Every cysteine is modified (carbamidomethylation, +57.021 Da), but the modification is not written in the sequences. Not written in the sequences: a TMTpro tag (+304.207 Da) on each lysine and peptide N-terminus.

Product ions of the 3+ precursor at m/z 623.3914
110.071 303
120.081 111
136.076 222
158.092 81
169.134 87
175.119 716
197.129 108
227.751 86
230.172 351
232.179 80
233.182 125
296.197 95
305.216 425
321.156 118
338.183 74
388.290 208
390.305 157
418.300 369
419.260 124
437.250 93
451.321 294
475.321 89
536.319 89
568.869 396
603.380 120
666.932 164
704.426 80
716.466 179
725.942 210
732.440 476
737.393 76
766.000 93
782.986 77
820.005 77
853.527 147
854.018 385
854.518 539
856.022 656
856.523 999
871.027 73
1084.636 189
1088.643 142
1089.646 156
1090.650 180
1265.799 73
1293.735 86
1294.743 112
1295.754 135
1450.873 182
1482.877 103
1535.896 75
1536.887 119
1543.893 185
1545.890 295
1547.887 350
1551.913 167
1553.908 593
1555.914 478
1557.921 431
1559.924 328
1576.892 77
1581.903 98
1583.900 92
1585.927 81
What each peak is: 175.119 y1, 338.183 y2, 437.250 y3, 536.319 y4, 732.440 y6, 1265.799 y8, 1450.873 y10, 725.942 y10++, 418.300 b1, 475.321 b2, 603.380 b3, 704.426 b4, 568.869 b5++, 666.932 b7++, 716.466 b8++, 766.000 b9++, 158.092 y1-NH3, 321.156 y2-NH3, 390.305 a1, 296.197 internal-PVV, 136.076 immonium Y, 305.216 intact tag
Possible identities:
* IGQTKPVVVYR: firm
Formula: C74[13C]14H148N18[15N]4O21
Calculated mass: 1867.1540 Da
Error: -0.9 ppm
Backbone bonds with an ion: 9 of 10
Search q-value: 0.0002
Protein match: Lymphoid-specific helicase (HELLS, Q9NRZ9)
Location: 711-721
Precursor neutral mass: 1867.152 Da
Residues whose order the peaks leave open: P6-V7

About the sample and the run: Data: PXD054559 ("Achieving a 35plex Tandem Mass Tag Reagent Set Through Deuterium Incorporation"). The sample was sourced from Homo sapiens. Conditions of this sample: material: cells. The peptides result from digestion with trypsin. Peptides were fragmented with HCD.